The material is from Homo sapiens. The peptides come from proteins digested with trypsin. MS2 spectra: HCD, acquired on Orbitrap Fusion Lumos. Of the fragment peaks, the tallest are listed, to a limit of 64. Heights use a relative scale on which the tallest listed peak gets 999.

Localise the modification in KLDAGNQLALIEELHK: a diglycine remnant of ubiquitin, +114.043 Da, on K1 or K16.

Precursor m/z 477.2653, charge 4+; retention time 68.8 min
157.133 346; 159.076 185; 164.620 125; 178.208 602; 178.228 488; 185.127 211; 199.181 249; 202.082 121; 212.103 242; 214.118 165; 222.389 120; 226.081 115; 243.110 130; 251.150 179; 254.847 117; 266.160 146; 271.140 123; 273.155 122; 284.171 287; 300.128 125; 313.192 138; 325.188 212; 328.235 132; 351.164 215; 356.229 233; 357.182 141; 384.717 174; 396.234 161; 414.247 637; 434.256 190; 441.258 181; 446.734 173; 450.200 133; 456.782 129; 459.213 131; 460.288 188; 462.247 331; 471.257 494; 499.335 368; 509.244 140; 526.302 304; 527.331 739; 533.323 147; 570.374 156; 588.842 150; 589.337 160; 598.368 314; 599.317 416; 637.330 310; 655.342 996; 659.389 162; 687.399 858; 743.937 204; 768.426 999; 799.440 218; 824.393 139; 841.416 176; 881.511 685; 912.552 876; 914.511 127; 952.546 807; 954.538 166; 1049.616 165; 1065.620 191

The modification is located at K1, i.e. K[GG]LDAGNQLALIEELHK. Agreement with y5 at 655.342, y6 at 768.426 and y8 at 952.546 is found for K1 but not for K16.

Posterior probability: 0.99
Matched peaks: 243.110 [internal AGN] | 266.160 [y2-H2O] | 284.171 [y2] | 300.128 [internal GNQ] | 328.235 [a2] | 356.229 [b2] | 357.182 [b6^2] | 384.717 [y6^2] | 441.258 [y7^2] | 471.257 [b3] | 526.302 [y4] | 533.323 [y9^2] | 588.842 [y10-NH3^2] | 599.317 [b5] | 637.330 [y5-H2O] | 655.342 [y5] | 768.426 [y6] | 824.393 [b7-NH3] | 841.416 [b7] | 881.511 [y7] | 952.546 [y8] | 1065.620 [y9]